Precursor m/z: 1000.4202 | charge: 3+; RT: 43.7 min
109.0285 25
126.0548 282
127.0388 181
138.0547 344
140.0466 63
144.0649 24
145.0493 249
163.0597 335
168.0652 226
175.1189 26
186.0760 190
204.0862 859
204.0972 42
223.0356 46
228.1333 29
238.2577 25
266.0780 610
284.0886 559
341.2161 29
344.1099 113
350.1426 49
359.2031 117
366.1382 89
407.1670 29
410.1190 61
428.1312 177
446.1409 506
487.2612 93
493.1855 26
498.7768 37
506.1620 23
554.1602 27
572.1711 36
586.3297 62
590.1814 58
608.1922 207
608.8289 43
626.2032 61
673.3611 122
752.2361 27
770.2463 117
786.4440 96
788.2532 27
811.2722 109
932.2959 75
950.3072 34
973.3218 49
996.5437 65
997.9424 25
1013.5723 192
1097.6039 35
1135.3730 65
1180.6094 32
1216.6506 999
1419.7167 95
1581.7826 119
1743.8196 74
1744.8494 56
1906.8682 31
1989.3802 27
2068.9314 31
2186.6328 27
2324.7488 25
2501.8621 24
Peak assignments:
138.0547  HexNAc fragment
144.0649  HexNAc fragment
168.0652  HexNAc-2H2O
175.1189  y1
186.0760  HexNAc-H2O
204.0862  HexNAc
228.1333  b2
341.2161  b3
359.2031  y3
366.1382  HexHexNAc
487.2612  y4
586.3297  y5
608.8289  Y1^2+
673.3611  y6
786.4440  y7
1013.5723  Y0
1216.6506  Y1
1419.7167  Y2
1581.7826  Y3
1743.8196  Y4
Rank 1: LNISVQPSR plus an N-glycan near 1986 Da; its composition is open
Match confidence: highly likely
Alternative assignments: -
Neutral mass: 2998.239 Da

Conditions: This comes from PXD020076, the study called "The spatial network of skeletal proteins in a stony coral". Sampled organism(s): Stylophora pistillata. The sample: material: skeleton (cleaned skeletal powder); treatment: BS3 cross-linking; extract: EDTA-insoluble skeletal organic matrix. Enzyme used for proteolysis: trypsin. Acquisition was done on Q Exactive HF.